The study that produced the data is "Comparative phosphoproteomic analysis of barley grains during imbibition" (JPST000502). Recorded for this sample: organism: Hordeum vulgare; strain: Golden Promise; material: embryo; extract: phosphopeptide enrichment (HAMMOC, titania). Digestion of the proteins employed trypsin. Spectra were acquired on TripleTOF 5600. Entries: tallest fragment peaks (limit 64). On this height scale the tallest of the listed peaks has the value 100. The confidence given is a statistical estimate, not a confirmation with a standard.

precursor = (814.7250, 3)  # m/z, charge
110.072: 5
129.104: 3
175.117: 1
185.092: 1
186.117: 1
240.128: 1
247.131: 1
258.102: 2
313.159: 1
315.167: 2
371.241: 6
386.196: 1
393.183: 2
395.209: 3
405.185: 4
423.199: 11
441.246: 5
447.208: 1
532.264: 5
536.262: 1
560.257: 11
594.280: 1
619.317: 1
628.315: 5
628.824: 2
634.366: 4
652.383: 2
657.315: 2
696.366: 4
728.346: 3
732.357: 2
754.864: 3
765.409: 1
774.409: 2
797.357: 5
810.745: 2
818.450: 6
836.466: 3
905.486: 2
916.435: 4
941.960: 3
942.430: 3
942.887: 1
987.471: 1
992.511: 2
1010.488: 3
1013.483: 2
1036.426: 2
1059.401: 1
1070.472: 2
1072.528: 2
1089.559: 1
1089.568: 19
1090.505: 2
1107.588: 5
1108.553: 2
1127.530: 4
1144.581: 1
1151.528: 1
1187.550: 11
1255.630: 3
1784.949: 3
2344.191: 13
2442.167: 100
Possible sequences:
1. [Acetyl]-AATHHPASPTGGKPSS[Phospho]PSPPSPVR | 35%
2. [Acetyl]-AATHHPASPTGGKPSSPSPPS[Phospho]PVR | 35%
3. [Acetyl]-AATHHPASPTGGKPSSPS[Phospho]PPSPVR | 25%
Positional isomers that this scan does not fully resolve.
Observed mass: 2441.153 Da
Matched peaks (first sequence): 175.117 (y1 +R) | 371.241 (y3 +PV) | 652.383 (y6 +PPS) | 836.466 (y8 +PS) | 1090.505 (y10 +SS[Phospho]) | 1187.550 (y11 +P) | 594.280 (y11^2) | 941.960 (y19^2) | 1010.488 (y20^2 +H) | 185.092 (b2 +[Acetyl]-AA) | 423.199 (b4 +TH) | 560.257 (b5 +H) | 657.315 (b6 +P) | 728.346 (b7 +A) | 1013.483 (b10 +SPT) | 1127.530 (b12 +GG) | 1255.630 (b13 +K) | 628.315 (b13^2) | 441.246 (y4-NH3) | 634.366 (y6-H2O) | 818.450 (y8-H2O) | 905.486 (y9-H3PO4) | 992.511 (y10-H3PO4) | 1089.568 (y11-H3PO4) | 765.409 (y16-H3PO4^2) | 1784.949 (y19-H3PO4) | 405.185 (b4-H2O) | 619.317 (b13-H2O^2) | 754.864 (b16-H3PO4^2) | 987.471 (b21-H3PO4^2) | 532.264 (a5) | 2442.167 (prec) | 447.208 (int(ATHH)) | 110.072 (imm(H))